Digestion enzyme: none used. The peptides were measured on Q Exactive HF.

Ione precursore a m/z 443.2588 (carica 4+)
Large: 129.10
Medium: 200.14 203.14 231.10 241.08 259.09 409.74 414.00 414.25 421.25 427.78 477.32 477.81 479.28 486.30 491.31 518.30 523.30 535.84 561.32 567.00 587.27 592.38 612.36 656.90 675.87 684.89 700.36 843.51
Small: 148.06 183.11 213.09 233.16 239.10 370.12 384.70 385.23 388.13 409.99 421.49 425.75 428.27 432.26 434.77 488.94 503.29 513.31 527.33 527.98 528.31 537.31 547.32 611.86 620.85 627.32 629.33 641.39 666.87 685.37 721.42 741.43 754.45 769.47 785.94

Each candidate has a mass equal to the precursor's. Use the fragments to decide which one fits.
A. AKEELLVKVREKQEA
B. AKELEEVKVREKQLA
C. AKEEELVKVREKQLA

The answer is AKEEELVKVREKQLA, option C. Count of matched b and y ions: 5 for A, 10 for B and 13 for C.

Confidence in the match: very strong
Peaks accounted for: {"203.14": "y2", "843.51": "y7", "486.30": "y8^2+", "535.84": "y9^2+", "592.38": "y10^2+", "656.90": "y11^2+", "721.42": "y12^2+", "785.94": "y13^2+", "567.00": "y14^3+", "200.14": "b2", "587.27": "b5", "700.36": "b6", "523.30": "b13^3+", "527.33": "y9-NH3^2+", "183.11": "b2-NH3", "370.12": "EEE-H2O internal", "388.13": "EEE internal", "414.25": "REK internal"}